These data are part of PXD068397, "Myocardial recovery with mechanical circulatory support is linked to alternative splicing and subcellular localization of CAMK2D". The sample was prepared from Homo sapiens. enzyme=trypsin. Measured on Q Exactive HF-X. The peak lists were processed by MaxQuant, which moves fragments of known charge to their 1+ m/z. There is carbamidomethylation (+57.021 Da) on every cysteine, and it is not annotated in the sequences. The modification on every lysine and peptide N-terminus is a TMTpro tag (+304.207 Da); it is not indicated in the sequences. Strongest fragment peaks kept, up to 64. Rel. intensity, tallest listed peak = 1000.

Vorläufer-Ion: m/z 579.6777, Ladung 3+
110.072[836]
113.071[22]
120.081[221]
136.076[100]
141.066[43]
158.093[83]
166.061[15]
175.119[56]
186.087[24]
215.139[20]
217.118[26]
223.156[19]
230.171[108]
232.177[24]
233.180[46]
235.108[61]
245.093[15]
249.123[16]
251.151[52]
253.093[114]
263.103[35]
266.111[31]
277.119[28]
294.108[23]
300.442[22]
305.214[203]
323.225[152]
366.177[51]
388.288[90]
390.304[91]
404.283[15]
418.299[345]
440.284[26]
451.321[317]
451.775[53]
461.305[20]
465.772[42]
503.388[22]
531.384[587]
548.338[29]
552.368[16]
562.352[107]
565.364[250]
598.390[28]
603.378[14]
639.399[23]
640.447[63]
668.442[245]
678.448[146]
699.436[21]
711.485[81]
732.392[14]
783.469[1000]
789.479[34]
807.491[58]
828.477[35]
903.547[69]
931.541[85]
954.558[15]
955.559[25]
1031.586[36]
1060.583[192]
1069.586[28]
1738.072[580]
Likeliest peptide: ILHDFELNK, 0.99
Elemental formula: C68[13C]14H131N15[15N]4O21 | Monoisotopic mass: 1736.0118 Da | Precursor error: -0.3 ppm | Bonds covered: 8 of 8 | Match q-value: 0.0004 | Source protein: Anoctamin-5 (ANO5, Q75V66) | Position in protein: 875-883 | Organism: Homo sapiens | Measured neutral mass: 1736.011 Da | Residues the ladder does not order: none
Peak labels: 110.072 (imm H) | 120.081 (imm F) | 223.156 (int LH-CO) | 235.108 (int DF-CO) | 249.123 (int FE-CO) | 251.151 (int LH) | 253.093 (int HD) | 263.103 (int DF) | 277.119 (int FE) | 305.214 (intact tag) | 366.177 (int LHD) | 390.304 (a1) | 418.299 (b1) | 451.321 (y1) | 465.772 (b5²⁺) | 503.388 (a2) | 531.384 (b2) | 548.338 (y2-NH3) | 565.364 (y2) | 640.447 (a3) | 668.442 (b3) | 678.448 (y3) | 783.469 (b4) | 789.479 (y4-H2O) | 807.491 (y4) | 954.558 (y5) | 1069.586 (y6)